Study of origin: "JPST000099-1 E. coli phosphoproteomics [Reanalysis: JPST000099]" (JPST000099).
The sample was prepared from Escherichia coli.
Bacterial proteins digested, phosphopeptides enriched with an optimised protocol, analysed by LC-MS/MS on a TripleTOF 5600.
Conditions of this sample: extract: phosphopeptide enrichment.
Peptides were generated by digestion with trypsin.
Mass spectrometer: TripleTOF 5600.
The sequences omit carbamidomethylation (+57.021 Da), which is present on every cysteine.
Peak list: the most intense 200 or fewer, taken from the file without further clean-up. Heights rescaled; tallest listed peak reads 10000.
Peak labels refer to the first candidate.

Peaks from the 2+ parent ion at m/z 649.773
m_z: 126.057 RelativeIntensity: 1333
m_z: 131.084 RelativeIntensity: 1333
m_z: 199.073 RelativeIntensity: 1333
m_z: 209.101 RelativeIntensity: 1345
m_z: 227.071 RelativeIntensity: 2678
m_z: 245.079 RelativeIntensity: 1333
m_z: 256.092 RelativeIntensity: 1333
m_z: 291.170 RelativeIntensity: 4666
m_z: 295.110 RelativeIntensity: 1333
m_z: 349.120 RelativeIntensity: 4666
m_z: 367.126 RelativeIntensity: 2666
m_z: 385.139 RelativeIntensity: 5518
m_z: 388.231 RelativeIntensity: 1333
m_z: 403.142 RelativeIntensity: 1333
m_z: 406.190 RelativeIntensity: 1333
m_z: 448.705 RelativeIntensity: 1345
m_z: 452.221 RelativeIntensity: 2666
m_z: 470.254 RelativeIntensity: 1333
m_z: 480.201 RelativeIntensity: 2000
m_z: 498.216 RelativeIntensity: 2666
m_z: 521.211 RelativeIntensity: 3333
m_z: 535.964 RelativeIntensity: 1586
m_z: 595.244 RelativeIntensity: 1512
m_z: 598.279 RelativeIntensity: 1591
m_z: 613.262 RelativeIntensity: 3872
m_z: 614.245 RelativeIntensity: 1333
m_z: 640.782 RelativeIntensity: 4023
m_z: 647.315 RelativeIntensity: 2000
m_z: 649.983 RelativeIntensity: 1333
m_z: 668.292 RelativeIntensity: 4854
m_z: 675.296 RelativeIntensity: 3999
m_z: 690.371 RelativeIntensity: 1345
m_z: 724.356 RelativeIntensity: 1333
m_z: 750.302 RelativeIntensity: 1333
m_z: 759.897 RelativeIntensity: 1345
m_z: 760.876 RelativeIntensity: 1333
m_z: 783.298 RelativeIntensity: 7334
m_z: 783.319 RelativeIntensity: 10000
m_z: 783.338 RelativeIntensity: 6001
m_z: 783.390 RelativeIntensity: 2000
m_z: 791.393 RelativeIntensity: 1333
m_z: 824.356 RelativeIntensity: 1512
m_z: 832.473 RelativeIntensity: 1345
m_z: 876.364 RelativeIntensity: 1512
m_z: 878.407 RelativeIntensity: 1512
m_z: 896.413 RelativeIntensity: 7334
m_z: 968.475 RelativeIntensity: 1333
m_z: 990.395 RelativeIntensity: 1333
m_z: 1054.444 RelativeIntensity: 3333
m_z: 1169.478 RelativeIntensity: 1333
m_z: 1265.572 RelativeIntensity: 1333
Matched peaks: 227.071 is b2-H2O, 245.079 is b2, 291.170 is y3, 385.139 is b4-H2O, 403.142 is b4, 406.190 is y4, 448.705 is y8(2+), 498.216 is b5-H2O, 521.211 is y5, 640.782 is precursor-H2O(2+), 668.292 is y6, 783.319 is y7, 878.407 is y8-H2O, 896.413 is y8, 1169.478 is y11
Peptide candidates:
  EDGTIDFDDGSK, probability 0.99
PTMs: none
Formula: C53H79N13O25
Calculated monoisotopic mass: 1297.5310 Da
Explained intensity: 42%
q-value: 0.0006
Protein match: Phosphoenolpyruvate carboxykinase (ATP) (pckA, Q8X733)
Position in protein: 317-328
Organism: Escherichia coli
Order not shown by the fragments: G3-T4, G10-K12